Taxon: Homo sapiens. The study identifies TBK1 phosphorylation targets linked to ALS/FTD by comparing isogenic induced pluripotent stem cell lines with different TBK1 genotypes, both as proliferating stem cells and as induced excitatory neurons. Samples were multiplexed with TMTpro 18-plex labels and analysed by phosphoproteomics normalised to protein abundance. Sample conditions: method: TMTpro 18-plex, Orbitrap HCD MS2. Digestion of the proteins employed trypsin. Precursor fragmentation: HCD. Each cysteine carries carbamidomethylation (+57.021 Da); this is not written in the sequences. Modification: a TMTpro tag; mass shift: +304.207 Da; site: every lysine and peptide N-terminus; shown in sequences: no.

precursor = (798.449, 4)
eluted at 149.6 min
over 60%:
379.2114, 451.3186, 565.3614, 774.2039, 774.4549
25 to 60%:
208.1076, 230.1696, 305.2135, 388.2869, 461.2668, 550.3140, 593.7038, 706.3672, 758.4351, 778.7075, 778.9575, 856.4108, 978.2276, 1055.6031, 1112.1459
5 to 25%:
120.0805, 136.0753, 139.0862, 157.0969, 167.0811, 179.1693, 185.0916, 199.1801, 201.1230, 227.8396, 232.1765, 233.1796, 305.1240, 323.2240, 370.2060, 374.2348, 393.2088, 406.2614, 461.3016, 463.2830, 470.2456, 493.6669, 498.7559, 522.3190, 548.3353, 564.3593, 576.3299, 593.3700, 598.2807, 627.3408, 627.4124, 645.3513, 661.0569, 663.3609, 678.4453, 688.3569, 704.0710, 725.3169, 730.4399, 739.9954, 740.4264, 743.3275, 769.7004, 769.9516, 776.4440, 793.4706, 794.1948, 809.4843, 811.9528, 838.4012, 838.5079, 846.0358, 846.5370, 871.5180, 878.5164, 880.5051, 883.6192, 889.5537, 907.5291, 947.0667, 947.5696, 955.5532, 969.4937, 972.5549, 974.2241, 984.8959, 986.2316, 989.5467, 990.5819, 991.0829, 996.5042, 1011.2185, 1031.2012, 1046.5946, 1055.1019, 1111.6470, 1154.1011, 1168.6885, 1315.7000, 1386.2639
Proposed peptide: SS(ph)PSLLIESDSPDKYKK (likely, 70%) / S(ph)SPSLLIESDSPDKYKK (long shot, 30%)
The peaks do not settle the modification site.
Taxon: Homo sapiens
Neutral mass: 3189.767 Da
Annotation for the first candidate: immonium Y = 136.0753, whole tag = 305.2135, y(1) = 451.3186, b(2)-H3PO4 = 461.2668, y(4) 3+ = 493.6669, y(6) 3+ = 564.3593, y(7) 3+ = 593.3700, y(7) 3+ iso1 = 593.7038, b(4)-H3PO4 = 645.3513, b(4)-H2O = 725.3169, y(4) 2+ = 739.9954, b(4) = 743.3275, b(5)-H3PO4 = 758.4351, precursor-NH3 4+ = 794.1948, b(5)-H2O = 838.4012, y(6) 2+ = 846.0358, y(6) 2+ iso1 = 846.5370, b(5) = 856.4108, b(6)-H3PO4 = 871.5180, y(2) = 883.6192, y(7) 2+ = 889.5537, y(8) 2+ = 947.0667, y(8) 2+ iso1 = 947.5696, b(6) = 969.4937, y(9) 2+ = 990.5819, y(9) 2+ iso1 = 991.0829, y(10)-NH3 2+ = 1046.5946, y(10) 2+ = 1055.1019, y(10) 2+ iso1 = 1055.6031, y(11) 2+ = 1111.6470, b(10)-H3PO4 = 1315.7000